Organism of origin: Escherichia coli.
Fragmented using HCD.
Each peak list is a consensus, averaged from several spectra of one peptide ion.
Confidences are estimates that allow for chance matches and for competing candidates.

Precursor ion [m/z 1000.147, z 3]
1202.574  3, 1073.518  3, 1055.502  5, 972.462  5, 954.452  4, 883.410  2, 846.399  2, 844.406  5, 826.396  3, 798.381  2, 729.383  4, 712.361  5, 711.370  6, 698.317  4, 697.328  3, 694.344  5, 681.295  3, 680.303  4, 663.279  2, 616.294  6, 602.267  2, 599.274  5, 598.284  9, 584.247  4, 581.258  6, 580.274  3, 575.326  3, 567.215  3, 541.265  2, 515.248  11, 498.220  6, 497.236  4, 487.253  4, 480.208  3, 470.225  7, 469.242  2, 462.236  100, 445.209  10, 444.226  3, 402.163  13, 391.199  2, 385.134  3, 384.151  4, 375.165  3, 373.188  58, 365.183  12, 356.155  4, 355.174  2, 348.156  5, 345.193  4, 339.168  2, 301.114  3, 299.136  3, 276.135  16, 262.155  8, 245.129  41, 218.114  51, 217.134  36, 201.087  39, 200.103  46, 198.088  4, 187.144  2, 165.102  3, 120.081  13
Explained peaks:
y2: 218.11
y3: 365.18
y4: 462.24
b4: 402.16
b5: 515.25
b6: 616.29
b7: 729.38
b8: 844.41
b10: 972.46
b11: 1073.52
y2-18: 200.10
y2-17: 201.09
y3-17: 348.16
y4-18: 444.23
y4-17: 445.21
b4-18: 384.15
b4-17: 385.13
b5-18: 497.24
b5-17: 498.22
b6-18: 598.28
b6-17: 599.27
b7-18: 711.37
b8-18: 826.40
b9-18: 883.41
b10-18: 954.45
b11-18: 1055.50
b12-18: 1202.57
a5: 487.25
int(PF-28): 217.13
int(PF): 245.13
int(FQ): 276.14
int(GNE): 301.11
int(PFQ): 373.19
imm. F: 120.08
b7-18 13C: 712.36
Putative peptide: TGNELTLDGATFSAETTLNNGTNTIPFQA
Confidence: good
PTMs: none
Molecular formula: C128H200N34O49
Share of listed intensity explained: 85%
Bonds covered: 10 of 28
Stretches of unproven order: T1-E4, G9-A10, F12-I25, Q28-A29